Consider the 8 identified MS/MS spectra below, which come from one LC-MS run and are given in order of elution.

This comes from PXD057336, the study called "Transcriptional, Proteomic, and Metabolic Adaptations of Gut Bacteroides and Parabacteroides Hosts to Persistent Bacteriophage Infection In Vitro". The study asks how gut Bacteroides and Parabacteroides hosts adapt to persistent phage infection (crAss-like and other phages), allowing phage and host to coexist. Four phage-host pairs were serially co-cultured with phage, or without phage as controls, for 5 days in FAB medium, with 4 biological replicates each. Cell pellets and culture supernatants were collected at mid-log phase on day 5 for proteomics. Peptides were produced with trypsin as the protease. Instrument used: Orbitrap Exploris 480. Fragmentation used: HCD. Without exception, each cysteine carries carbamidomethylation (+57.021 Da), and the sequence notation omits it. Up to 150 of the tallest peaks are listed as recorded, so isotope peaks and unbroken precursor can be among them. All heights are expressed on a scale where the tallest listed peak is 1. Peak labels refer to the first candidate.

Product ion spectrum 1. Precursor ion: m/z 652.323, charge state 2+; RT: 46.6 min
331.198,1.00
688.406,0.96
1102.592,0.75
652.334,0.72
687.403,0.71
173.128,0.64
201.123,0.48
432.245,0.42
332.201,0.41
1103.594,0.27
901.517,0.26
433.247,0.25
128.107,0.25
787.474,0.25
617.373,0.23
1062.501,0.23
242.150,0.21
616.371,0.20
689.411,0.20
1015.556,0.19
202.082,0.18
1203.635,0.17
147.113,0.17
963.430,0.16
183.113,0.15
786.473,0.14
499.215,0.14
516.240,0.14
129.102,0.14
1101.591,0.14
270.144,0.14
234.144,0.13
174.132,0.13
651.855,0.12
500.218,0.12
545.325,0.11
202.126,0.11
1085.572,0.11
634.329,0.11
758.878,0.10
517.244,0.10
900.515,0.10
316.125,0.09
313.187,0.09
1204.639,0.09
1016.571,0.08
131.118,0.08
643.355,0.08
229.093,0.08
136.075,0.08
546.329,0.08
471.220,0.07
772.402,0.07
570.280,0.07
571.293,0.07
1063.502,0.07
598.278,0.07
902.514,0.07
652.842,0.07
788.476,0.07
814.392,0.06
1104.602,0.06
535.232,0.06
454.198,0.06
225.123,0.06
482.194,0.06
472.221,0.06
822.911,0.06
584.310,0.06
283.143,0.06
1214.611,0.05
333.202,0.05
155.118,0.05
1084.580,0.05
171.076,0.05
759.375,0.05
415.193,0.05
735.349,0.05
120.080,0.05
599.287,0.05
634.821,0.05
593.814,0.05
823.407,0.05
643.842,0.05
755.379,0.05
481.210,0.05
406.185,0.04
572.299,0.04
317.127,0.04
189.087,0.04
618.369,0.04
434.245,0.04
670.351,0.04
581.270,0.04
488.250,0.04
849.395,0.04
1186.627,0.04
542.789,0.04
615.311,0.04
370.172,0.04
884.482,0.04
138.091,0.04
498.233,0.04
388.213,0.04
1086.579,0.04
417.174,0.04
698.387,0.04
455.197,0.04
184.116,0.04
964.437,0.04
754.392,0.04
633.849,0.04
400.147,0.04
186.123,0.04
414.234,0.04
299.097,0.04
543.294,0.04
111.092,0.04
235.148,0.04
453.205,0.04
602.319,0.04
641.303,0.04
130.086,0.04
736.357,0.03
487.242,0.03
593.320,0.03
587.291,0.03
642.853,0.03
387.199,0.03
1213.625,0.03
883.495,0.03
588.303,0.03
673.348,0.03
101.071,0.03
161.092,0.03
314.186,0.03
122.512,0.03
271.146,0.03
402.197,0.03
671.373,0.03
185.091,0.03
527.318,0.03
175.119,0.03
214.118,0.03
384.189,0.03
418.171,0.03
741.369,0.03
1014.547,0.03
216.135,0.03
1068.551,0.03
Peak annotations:
175.119  y1
406.185  y3
535.232  y4
735.349  y6
849.395  y7
963.430  y8
1062.501  y9
242.150  b2
225.123  b2-NH3
101.071  imm Q
736.357  y6 13C
964.437  y8 13C
1063.502  y9 13C
Leading candidate: LQVNNSIEACR [fairly high, 90%]
Mods: only the fixed ones
Calculated monoisotopic mass: 1302.6350 Da
Likely interfering peptide: VTSNNVAALTPSK (2+), giving y1 147.113, b2 201.123, y2 234.144, y3 331.198, b4 402.197, y4 432.245, b5 516.240, b6 615.311, y6 616.371, y7 687.403, y8 786.473, y9 900.515, y11 1101.591

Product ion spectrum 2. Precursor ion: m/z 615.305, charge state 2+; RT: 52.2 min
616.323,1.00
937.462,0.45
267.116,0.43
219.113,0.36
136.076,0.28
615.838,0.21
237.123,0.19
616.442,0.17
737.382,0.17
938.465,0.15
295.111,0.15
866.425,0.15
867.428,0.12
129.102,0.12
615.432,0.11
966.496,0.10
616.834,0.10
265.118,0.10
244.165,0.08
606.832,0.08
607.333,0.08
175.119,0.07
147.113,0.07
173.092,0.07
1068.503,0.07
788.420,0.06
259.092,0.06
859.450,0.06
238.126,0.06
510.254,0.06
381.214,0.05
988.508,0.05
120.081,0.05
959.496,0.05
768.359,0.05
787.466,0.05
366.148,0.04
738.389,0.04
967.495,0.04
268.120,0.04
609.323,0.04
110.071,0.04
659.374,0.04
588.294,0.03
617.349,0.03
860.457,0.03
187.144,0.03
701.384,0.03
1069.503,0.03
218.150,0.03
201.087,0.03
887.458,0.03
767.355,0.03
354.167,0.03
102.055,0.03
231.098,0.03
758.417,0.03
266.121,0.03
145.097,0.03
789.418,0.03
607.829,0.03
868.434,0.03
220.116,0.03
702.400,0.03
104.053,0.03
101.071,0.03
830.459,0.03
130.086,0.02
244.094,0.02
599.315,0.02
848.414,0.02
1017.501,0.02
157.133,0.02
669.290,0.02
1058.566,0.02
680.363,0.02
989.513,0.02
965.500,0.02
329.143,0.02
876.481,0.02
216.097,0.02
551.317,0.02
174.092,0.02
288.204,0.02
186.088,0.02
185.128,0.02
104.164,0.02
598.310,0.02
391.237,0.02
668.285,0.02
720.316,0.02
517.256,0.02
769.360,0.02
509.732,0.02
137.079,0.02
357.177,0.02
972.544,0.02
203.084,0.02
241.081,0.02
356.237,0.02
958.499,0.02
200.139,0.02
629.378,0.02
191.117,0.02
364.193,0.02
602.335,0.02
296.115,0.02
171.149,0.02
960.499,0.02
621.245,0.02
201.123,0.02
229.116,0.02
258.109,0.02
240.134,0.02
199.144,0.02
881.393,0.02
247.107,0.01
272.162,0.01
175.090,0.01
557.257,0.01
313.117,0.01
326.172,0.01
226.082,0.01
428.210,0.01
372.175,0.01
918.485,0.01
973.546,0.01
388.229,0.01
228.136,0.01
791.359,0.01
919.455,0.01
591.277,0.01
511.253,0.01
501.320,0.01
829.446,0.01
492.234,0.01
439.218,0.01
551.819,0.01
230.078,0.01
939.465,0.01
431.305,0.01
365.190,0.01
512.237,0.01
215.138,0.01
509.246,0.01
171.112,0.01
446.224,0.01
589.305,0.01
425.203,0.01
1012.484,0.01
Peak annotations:
147.113  y1
439.218  y3
668.285  y5
767.355  y6
866.425  y7
965.500  y8
265.118  b2
364.193  b3
129.102  y1-H2O
130.086  y1-NH3
848.414  y7-H2O
425.203  y7-NH3 2+
247.107  b2-H2O
237.123  a2
102.055  imm E
136.076  imm Y
137.079  imm Y 13C
238.126  a2 13C
266.121  b2 13C
867.428  y7 13C
868.434  y7 13C2
Leading candidate: TYVVVNDYEK [high, 99%]
Mods: none
Calculated monoisotopic mass: 1228.5976 Da
Likely interfering peptide: YMAEGAVEYAK (2+), giving y2 218.150, b2 295.111, b3 366.148, y3 381.214, y4 510.254, y5 609.323, y6 680.363, y7 737.382, y9 937.462, y10 1068.503

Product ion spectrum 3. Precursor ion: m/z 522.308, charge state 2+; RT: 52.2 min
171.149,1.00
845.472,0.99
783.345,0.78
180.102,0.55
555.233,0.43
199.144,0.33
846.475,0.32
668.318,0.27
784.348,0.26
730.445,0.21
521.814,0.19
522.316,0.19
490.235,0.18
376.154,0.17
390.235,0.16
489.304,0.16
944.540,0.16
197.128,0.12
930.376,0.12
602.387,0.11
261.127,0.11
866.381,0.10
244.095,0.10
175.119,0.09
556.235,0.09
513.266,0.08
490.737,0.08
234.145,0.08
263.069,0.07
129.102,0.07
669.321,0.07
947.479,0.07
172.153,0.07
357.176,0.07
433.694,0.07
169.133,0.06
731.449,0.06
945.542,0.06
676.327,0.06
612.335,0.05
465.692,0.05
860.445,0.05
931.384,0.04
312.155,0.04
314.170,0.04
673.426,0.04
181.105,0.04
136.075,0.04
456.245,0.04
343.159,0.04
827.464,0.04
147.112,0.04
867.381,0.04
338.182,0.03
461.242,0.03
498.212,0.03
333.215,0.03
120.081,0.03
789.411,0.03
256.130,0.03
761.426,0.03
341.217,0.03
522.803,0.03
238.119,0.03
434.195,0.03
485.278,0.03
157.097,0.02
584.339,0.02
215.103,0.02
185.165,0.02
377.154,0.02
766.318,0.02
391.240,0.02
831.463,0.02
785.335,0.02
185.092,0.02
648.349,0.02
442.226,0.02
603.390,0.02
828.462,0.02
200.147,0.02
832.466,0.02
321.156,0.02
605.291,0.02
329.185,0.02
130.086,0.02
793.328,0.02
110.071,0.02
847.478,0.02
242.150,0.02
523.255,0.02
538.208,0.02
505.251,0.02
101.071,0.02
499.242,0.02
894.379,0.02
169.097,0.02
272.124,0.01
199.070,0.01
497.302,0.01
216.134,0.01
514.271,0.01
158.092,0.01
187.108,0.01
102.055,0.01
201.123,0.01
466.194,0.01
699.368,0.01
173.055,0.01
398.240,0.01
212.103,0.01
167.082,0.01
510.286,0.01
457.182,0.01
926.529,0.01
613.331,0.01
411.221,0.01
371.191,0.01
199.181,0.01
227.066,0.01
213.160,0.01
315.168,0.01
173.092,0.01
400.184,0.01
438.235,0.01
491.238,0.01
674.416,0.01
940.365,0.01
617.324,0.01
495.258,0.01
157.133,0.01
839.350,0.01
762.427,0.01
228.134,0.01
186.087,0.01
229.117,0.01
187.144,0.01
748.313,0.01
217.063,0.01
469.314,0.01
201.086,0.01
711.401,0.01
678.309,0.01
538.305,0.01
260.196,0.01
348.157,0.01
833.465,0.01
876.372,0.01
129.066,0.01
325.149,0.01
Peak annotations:
147.112  y1
234.145  y2
333.215  y3
390.235  y4
489.304  y5
602.387  y6
673.426  y7
730.445  y8
845.472  y9
944.540  y10
199.144  b2
314.170  b3
371.191  b4
442.226  b5
711.401  b8
129.102  y1-H2O
130.086  y1-NH3
216.134  y2-H2O
827.464  y9-H2O
926.529  y10-H2O
171.149  a2
101.071  internal GA-CO
129.066  internal GA
157.097  internal VG
169.097  internal VS-H2O
173.055  internal DG
185.165  internal IV-CO
187.108  internal VS
213.160  internal IV
215.103  internal VD
242.150  internal GAI
272.124  internal VDG
341.217  internal GAIV
343.159  internal VDGA
357.176  internal DGAI
172.153  a2 13C
200.147  b2 13C
391.240  y4 13C
603.390  y6 13C
731.449  y8 13C
828.462  y9-H2O 13C
846.475  y9 13C
847.478  y9 13C2
945.542  y10 13C
Leading candidate: VVDGAIVGVSK [high, 99%]
Mods: none
Calculated monoisotopic mass: 1042.6023 Da
Likely interfering peptide: LM[Oxidation]DIGCYR (2+), giving y1 175.119, b2 261.127, y2 338.182, b3 376.154, y3 498.212, y4 555.233, y5 668.318, y6 783.345, y7 930.376

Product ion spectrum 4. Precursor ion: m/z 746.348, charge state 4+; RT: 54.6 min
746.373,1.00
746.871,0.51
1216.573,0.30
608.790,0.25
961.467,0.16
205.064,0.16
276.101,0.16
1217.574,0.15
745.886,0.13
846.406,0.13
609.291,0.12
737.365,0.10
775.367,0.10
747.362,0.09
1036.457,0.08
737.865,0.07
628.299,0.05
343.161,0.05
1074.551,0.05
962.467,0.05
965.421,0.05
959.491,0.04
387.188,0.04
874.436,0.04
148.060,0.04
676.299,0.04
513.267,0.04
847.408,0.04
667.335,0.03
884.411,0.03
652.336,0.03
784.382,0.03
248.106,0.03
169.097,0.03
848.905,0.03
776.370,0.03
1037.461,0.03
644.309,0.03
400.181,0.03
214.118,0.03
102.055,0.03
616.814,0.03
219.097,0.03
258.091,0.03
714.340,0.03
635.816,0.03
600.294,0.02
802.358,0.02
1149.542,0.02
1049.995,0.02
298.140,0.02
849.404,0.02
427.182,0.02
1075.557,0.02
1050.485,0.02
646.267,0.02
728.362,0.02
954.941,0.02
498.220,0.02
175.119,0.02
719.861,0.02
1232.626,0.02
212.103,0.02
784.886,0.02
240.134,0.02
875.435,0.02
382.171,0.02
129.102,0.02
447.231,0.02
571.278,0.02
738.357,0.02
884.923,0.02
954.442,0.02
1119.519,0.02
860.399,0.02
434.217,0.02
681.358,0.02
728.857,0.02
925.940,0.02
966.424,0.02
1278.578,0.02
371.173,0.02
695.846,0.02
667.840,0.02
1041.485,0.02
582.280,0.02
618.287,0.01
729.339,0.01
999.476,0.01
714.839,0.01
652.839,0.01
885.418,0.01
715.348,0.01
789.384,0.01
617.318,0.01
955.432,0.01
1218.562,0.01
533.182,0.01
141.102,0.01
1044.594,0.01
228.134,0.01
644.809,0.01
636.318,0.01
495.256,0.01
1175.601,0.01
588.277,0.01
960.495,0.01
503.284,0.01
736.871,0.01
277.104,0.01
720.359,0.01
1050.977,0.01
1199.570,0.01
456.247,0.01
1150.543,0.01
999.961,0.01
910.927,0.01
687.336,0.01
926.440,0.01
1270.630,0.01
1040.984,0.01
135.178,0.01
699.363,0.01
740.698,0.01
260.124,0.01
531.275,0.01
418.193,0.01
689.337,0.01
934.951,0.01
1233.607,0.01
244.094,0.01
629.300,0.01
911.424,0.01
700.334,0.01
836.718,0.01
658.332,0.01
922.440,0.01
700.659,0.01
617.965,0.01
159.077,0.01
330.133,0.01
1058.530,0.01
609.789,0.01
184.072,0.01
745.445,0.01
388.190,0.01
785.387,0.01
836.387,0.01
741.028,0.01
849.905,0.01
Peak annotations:
148.060  y1
219.097  y2
387.188  y4
884.411  y9
600.294  b6
729.339  b7
1199.570  b12
1270.630  b13
635.816  b13 2+
719.861  b15 2+
784.382  b16 2+
848.905  b17 2+
934.951  b19 2+
999.476  b20 2+
1049.995  b21 2+
700.334  b21 3+
1218.562  y25-H2O 2+
582.280  b6-H2O
775.367  b16-H2O 2+
925.940  b19-H2O 2+
1040.984  b21-H2O 2+
1041.485  b21-NH3 2+
102.055  imm E
388.190  y4 13C
636.318  b13 2+ 13C
720.359  b15 2+ 13C
784.886  b16 2+ 13C
785.387  b16 2+ 13C2
849.404  b17 2+ 13C
849.905  b17 2+ 13C2
885.418  y9 13C
926.440  b19-H2O 2+ 13C
Leading candidate: KAAEEAEKAAAEAPAEEATETPAEEAPAAE [fairly high, 90%]
Mods: none
Calculated monoisotopic mass: 2981.3625 Da
Protein: Small ribosomal subunit protein bS16 (rpsP, A0AB37MEI3)
Organism: Bacteroides intestinalis
Likely interfering peptide: TGTGTISVFGHQMR (2+), giving b2 159.077, y1 175.119, b3 260.124, b5 418.193, y3 434.217, b6 531.275, y4 571.278, y5 628.299, y7 874.436, y8 961.467, b11 1058.530, y9 1074.551, y10 1175.601, y11 1232.626

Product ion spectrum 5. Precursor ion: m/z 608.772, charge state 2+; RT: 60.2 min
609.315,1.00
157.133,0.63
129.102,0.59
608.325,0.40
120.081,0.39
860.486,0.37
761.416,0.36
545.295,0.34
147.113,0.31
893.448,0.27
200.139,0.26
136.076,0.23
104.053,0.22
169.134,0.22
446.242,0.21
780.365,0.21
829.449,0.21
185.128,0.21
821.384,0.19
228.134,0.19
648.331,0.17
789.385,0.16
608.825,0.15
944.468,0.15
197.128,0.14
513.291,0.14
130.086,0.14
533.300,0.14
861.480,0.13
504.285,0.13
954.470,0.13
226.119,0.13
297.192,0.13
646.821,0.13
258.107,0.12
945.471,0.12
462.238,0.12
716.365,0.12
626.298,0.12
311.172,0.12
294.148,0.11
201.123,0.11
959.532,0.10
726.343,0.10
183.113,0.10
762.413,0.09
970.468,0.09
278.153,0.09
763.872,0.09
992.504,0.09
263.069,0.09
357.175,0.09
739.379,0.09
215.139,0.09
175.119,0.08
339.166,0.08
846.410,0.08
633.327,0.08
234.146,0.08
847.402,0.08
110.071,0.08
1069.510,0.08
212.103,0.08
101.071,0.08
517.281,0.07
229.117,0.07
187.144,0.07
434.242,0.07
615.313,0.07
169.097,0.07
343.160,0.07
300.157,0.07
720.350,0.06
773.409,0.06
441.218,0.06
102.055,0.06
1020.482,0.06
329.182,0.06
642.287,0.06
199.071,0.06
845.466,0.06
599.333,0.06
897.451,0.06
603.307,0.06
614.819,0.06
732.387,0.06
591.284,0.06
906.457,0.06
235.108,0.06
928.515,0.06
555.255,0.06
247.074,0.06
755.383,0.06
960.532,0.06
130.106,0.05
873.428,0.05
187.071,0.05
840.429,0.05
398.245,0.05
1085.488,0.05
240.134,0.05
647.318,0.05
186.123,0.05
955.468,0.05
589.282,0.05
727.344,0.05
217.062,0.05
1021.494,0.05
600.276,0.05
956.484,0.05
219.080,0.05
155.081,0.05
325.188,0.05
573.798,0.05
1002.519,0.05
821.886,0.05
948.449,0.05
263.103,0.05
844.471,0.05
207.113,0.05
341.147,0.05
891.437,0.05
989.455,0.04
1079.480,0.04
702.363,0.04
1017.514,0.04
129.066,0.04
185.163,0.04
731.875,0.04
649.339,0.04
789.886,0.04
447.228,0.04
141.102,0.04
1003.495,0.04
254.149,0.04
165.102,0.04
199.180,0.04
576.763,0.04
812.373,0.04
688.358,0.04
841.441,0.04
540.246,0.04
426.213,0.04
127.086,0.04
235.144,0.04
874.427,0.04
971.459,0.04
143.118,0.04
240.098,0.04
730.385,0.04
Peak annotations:
147.113  y1
278.153  y2
441.218  y3
555.255  y4
626.298  y5
739.379  y6
840.429  y7
897.451  y8
954.470  y9
1069.510  y10
263.069  b2
129.102  y1-H2O
130.086  y1-NH3
199.071  b2-CH4SO
104.053  imm M
136.076  imm Y
130.106  y1-H2O 13C
955.468  y9 13C
Leading candidate: M[Oxidation]DGGTLANYMK [fairly high, 90%]
Mods: oxidation on M1
Calculated monoisotopic mass: 1215.5264 Da
Likely interfering peptide: ALDSFSGKDQM[Oxidation]IAPAMK (3+), giving b2 185.128, b3 300.157, y4 446.242, y5 517.281, y9 1020.482

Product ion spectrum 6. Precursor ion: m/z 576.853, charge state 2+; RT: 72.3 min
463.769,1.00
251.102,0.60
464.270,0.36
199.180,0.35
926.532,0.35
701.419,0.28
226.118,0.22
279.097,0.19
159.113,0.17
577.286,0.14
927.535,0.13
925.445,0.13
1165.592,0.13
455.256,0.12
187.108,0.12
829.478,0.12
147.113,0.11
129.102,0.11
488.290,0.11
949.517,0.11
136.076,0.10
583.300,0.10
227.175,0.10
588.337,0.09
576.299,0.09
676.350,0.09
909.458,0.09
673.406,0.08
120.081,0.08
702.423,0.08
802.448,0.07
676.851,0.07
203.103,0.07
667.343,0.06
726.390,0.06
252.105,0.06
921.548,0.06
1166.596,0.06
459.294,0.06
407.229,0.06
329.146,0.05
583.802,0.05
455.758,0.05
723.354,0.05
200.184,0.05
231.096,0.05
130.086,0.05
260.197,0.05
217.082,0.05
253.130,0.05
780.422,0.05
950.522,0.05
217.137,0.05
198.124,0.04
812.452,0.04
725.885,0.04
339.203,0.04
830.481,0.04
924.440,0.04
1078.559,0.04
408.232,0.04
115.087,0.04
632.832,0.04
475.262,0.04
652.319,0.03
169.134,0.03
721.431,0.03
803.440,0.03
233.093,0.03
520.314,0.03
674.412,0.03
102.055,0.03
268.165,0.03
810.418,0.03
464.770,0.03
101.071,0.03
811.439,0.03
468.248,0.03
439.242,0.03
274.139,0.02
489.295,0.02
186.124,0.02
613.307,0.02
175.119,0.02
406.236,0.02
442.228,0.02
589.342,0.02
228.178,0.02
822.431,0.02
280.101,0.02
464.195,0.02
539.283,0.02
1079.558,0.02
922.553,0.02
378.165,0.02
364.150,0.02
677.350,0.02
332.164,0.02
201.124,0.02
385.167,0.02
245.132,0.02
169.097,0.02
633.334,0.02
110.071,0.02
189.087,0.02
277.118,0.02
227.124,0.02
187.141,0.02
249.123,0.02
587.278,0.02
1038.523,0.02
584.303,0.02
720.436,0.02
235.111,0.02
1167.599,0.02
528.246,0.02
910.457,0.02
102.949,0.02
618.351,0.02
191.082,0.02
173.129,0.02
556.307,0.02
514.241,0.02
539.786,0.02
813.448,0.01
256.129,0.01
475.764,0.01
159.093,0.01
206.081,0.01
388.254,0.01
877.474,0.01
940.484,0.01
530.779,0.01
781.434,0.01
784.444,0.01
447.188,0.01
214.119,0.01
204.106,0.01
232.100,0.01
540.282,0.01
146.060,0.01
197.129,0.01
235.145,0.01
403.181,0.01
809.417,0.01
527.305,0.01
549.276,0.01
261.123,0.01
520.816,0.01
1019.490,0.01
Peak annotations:
147.113  y1
260.197  y2
388.254  y3
459.294  y4
588.337  y5
701.419  y6
829.478  y7
926.532  y8
463.769  y8 2+
520.314  y9 2+
227.175  b2
129.102  y1-H2O
130.086  y1-NH3
812.452  y7-NH3
406.236  y7-H2O 2+
455.256  y8-NH3 2+
199.180  a2
329.146  internal EAQ
339.203  internal LPQ
442.228  internal QIEA
468.248  internal PQIE
539.283  internal PQIEA
667.343  internal PQIEAQ
101.071  imm Q
102.055  imm E
200.184  a2 13C
228.178  b2 13C
455.758  y8-NH3 2+ 13C
464.270  y8 2+ 13C
464.770  y8 2+ 13C2
520.816  y9 2+ 13C
540.282  internal PQIEA 13C
589.342  y5 13C
702.423  y6 13C
813.448  y7-NH3 13C
830.481  y7 13C
927.535  y8 13C
Leading candidate: LLPQIEAQLK [high, 99%]
Mods: none
Calculated monoisotopic mass: 1151.6914 Da
Likely interfering peptide: DYVSVSEFEGKPMLK (3+), giving b2 279.097, b3 378.165, y4 488.290, y6 673.406, y7 802.448, y8 949.517, y9 1078.559, y10 1165.592

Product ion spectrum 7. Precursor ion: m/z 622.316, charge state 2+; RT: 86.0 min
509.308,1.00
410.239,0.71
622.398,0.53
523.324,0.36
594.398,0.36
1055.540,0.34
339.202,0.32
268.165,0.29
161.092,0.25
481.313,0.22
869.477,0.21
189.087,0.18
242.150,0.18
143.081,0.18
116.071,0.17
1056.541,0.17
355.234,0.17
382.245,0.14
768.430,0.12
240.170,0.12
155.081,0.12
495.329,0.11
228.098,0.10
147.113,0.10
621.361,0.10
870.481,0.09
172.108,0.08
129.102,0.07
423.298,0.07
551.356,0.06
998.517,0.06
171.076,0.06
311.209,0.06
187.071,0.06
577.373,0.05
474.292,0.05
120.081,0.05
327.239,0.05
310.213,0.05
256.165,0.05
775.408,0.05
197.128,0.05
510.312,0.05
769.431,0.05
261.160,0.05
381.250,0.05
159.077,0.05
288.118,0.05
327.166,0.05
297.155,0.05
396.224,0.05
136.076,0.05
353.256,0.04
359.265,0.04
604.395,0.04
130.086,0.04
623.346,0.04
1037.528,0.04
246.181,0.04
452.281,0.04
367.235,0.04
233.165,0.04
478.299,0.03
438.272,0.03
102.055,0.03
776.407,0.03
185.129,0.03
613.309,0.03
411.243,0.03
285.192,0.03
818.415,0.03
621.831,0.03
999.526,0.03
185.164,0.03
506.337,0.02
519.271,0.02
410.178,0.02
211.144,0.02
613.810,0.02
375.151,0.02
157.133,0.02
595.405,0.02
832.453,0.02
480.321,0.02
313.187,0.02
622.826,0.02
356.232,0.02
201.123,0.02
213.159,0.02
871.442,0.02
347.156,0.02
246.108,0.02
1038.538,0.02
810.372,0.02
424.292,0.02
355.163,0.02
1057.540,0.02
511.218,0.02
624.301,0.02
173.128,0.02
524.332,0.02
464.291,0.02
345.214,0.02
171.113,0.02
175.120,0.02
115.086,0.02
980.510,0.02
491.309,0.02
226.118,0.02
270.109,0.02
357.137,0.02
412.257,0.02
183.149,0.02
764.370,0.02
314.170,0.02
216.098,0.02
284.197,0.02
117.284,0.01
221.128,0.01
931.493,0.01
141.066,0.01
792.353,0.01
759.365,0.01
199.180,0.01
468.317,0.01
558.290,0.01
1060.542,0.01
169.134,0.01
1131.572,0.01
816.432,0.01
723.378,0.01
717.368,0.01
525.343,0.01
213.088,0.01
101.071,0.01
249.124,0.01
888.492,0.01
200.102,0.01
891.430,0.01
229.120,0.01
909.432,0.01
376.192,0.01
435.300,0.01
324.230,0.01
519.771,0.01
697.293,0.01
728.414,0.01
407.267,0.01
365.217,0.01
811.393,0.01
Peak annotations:
147.113  y1
246.181  y2
359.265  y3
474.292  y4
768.430  y6
869.477  y7
998.517  y8
1055.540  y9
189.087  b2
246.108  b3
375.151  b4
129.102  y1-H2O
130.086  y1-NH3
980.510  y8-H2O
1037.528  y9-H2O
519.271  y9-H2O 2+
171.076  b2-H2O
228.098  b3-H2O
357.137  b4-H2O
161.092  a2
347.156  a4
613.309  precursor-H2O 2+
270.109  internal TGE-H2O
288.118  internal TGE
511.218  internal TFFD
102.055  imm E
120.081  imm F
519.771  y9-H2O 2+ 13C
613.810  precursor-H2O 2+ 13C
769.431  y6 13C
870.481  y7 13C
999.526  y8 13C
1038.538  y9-H2O 13C
1056.541  y9 13C
1057.540  y9 13C2
Leading candidate: STGETFFDLVK [high, 99%]
Mods: none
Calculated monoisotopic mass: 1242.6132 Da

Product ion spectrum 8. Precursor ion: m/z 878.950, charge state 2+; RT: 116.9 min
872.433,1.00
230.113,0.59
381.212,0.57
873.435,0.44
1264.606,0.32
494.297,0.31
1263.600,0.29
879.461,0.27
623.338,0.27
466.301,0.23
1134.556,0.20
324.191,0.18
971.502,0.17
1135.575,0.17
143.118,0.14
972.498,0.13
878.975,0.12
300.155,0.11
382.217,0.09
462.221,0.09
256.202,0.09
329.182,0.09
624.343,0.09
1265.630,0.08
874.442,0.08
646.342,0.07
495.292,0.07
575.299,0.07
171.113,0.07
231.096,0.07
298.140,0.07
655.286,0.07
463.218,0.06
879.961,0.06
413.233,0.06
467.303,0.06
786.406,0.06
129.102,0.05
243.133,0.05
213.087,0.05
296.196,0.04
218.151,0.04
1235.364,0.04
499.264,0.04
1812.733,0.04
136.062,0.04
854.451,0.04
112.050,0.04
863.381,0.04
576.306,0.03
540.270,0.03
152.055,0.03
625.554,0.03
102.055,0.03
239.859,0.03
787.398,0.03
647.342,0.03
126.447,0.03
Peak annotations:
218.151  y2
462.221  y4
575.299  y5
646.342  y6
872.433  y8
971.502  y9
1134.556  y10
1263.600  y11
324.191  b3
381.212  b4
494.297  b5
623.338  b6
786.406  b7
129.102  y1-H2O
296.196  a3
466.301  a5
143.118  internal IG-CO
171.113  internal IG
243.133  internal IE
298.140  internal PEA
300.155  internal GIE
463.218  internal GIEY
102.055  imm E
382.217  b4 13C
467.303  a5 13C
576.306  y5 13C
624.343  b6 13C
647.342  y6 13C
873.435  y8 13C
874.442  y8 13C2
972.498  y9 13C
1264.606  y11 13C
Leading candidate: [Gln->pyro-Glu]-QVIGIEYVPEAIEDAK [high, 99%]
Mods: cyclisation to pyroglutamate on the N-terminus
Calculated monoisotopic mass: 1755.8931 Da